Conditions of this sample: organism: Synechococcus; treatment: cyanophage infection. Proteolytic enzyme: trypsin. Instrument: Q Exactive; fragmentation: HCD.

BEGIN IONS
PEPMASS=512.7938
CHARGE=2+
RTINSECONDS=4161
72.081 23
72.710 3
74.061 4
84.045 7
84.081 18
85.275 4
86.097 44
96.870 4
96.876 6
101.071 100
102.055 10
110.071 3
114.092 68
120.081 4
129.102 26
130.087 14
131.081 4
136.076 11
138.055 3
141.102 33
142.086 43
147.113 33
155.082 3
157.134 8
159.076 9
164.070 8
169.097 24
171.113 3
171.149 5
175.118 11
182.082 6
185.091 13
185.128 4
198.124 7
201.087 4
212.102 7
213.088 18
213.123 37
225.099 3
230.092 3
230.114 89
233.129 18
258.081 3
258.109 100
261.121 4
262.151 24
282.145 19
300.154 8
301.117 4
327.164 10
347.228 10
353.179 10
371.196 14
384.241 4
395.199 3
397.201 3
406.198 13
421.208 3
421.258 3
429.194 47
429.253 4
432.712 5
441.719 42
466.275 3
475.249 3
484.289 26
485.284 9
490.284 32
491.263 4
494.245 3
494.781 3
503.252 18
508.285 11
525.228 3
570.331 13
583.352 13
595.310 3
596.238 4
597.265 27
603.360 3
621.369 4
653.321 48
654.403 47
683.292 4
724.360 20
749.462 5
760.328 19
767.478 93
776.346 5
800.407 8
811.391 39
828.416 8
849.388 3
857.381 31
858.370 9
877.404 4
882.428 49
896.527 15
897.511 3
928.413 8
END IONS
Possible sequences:
#1 (+57.02)-AEIAVHSLK [favoured, 70%]
#2 AE(+57.02)IAVHSLK [outside chance, 5%]
The site of the modification is ambiguous.
Marked peaks (first sequence):
- immonium V, 72.081
- immonium E-18, 84.045
- immonium K-17, 84.081
- immonium L/I, 86.097
- a1, 101.071
- immonium E, 102.055
- immonium H, 110.071
- y1-18, 129.102
- y1-17, 130.087
- y1, 147.113
- a2, 230.114
- b2, 258.109
- y3, 347.228
- b3-18, 353.179
- b3, 371.196
- y7^2, 384.241
- IAVH internal, 421.258
- y4-18, 466.275
- y4, 484.289
- y5, 583.352
- y6, 654.403
- y7-18, 749.462
- y7, 767.478
- y8, 896.527